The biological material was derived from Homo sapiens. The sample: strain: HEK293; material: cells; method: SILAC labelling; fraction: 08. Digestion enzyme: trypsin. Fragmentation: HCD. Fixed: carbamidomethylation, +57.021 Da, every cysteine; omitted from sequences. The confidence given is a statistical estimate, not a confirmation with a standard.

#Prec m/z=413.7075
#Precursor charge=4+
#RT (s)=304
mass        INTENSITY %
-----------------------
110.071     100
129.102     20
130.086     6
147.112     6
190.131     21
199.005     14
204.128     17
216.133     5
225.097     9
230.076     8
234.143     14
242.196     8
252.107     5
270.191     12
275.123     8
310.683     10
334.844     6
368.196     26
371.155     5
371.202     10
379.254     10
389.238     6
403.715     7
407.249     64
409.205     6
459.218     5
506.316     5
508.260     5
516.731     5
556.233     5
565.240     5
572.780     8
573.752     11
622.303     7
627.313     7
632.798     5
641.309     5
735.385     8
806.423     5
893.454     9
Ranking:
1. RLHVNDASHNHHSK	0.99
Formula: C68H106N28O21
Monoisotopic mass: 1650.8087 Da
Precursor mass error: -4.7 ppm
Intensity explained: 88%
Cleavages seen: 12 of 13
Protein match: Cyclin-T2 (CCNT2, O60583)
Neutral mass: 1650.801 Da
Order not fixed by the main ion series: R1-L2
Ion assignments:
110.071  immonium H
129.102  y_1-18
130.086  y_1-17
147.112  y_1
204.128  b_3(2+)
216.133  y_2-18
225.097  internal SH
230.076  internal ND
234.143  y_2
242.196  a_2
252.107  internal HN
270.191  b_2
275.123  internal HH
310.683  b_5(2+)
368.196  b_6(2+)
371.202  y_3
379.254  a_3
389.238  b_3-18
403.715  b_7(2+)
407.249  b_3
409.205  precursor-18(4+)
459.218  y_8(2+)
506.316  b_4
508.260  y_4
516.731  y_9(2+)
565.240  y_10-17(2+)
572.780  b_10(2+)
573.752  y_10(2+)
622.303  y_5
632.798  b_11-17(2+)
641.309  b_11(2+)
735.385  b_6
806.423  b_7
893.454  b_8